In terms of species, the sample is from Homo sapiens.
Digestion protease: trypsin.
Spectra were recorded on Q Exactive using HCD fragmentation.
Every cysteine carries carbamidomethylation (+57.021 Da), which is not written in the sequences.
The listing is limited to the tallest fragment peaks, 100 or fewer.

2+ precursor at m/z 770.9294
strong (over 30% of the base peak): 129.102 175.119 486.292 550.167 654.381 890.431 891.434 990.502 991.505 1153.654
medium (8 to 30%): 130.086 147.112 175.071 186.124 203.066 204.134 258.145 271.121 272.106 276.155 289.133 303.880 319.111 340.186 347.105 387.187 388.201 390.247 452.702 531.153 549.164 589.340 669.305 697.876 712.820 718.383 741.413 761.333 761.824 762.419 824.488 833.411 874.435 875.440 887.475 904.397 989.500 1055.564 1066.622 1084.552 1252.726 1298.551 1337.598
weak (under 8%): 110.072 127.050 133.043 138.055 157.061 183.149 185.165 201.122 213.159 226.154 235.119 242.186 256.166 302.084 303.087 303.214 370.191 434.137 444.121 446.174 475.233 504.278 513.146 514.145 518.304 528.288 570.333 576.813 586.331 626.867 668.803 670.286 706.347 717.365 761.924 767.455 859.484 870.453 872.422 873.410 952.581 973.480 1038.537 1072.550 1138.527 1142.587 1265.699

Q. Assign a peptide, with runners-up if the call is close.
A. CKVSNKGLPAPIEK
Conf.: 0.99

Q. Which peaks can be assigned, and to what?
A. y1 at 147.112 | y2 at 276.155 | y4 at 486.292 | y6 at 654.381 | y8 at 824.488 | y9 at 952.581 | y10 at 1066.622 | y11 at 1153.654 | y12 at 1252.726 | y12++ at 626.867 | b2 at 289.133 | b3 at 388.201 | b4 at 475.233 | b6 at 717.365 | b8 at 887.475 | b10 at 1055.564 | b10++ at 528.288 | b11++ at 576.813 | b12 at 1265.699 | b13++ at 697.876 | y1-H2O at 129.102 | y1-NH3 at 130.086 | y2-H2O at 258.145 | b2-H2O at 271.121 | b2-NH3 at 272.106 | b3-H2O at 370.191 | b8-NH3 at 870.453 | b10-NH3 at 1038.537 | a1 at 133.043 | a8 at 859.484 | p-H2O++ at 761.924 | p-NH3++ at 762.419 | internal PIE at 340.186

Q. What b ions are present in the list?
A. b2, b3, b4, b6, b8, b10, b11, b12 and b13.

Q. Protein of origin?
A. Immunoglobulin heavy constant gamma 2 (IGHG2, P01859), residues 200 to 213.